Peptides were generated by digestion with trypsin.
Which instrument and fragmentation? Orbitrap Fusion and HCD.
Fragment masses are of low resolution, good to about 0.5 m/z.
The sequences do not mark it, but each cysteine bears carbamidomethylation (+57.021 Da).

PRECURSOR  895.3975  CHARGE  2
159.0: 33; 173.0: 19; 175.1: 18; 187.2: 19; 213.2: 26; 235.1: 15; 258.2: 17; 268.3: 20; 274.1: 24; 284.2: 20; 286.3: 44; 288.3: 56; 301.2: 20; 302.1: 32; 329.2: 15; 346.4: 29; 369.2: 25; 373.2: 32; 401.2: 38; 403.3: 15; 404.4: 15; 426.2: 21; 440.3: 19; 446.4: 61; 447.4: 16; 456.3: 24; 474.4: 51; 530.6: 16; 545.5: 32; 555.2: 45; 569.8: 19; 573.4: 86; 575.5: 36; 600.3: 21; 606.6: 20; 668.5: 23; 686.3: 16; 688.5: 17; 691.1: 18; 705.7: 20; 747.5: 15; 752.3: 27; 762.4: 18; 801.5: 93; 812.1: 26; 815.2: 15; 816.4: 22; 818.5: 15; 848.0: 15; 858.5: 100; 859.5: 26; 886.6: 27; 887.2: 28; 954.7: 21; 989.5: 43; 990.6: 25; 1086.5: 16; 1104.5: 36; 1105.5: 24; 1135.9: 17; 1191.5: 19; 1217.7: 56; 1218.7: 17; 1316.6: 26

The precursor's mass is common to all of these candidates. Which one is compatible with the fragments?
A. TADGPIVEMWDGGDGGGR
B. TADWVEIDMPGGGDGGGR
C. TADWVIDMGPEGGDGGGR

The answer is C.

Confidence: almost certain
Assigned peaks: 159.0 [Imm-W] | 288.3 [b3] | 329.2 [y4-NH3] | 346.4 [y4] | 401.2 [y9^2+] | 446.4 [a4] | 456.3 [b4-H2O] | 474.4 [b4] | 545.5 [a5] | 573.4 [b5] | 575.5 [y7] | 668.5 [b6-H2O] | 686.3 [y8-H2O or b6] | 752.3 [y15^2+] | 801.5 [y9 or b7] | 858.5 [y10] | 859.5 [y10 M+1] | 886.6 [prec-H2O^2+] | 989.5 [y11] | 990.6 [y11 M+1] | 1104.5 [y12] | 1105.5 [y12 M+1] | 1217.7 [y13] | 1218.7 [y13 M+1] | 1316.6 [y14]